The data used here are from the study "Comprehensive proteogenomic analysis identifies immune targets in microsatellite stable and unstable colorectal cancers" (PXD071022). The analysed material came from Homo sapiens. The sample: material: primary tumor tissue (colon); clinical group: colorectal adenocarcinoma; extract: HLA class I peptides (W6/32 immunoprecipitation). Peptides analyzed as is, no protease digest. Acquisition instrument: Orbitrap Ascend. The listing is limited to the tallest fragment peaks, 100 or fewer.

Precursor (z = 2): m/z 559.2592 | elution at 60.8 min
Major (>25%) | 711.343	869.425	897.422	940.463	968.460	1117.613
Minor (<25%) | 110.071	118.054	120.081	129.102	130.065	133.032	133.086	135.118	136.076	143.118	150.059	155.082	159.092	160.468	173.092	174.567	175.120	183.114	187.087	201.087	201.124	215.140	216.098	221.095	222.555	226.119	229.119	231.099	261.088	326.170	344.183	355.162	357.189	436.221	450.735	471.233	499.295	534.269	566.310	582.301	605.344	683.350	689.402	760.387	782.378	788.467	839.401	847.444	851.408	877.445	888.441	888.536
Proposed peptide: AERPQEWAM
Confidence: 99%
Mass error: +1.4 ppm
Share of listed intensity explained: 55%
Bonds covered: 6 of 8
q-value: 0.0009
Source protein: NF-kappa-B inhibitor alpha (NFKBIA, P25963)
Position in protein: 5-13
Organism: Homo sapiens
Observed mass: 1116.504 Da
Order not shown by the fragments: A1-E2, P4-Q5
Peak annotations: 150.059: y1+ | 159.092: imm W | 173.092: a2+ | 201.087: b2+ | 221.095: y2+ | 226.119: int(PQ) | 355.162: int(PQE) | 357.189: b3+ | 582.301: b5+ | 683.350: a6+ | 711.343: b6+ | 869.425: a7+ | 897.422: b7+ | 940.463: a8+ | 968.460: b8+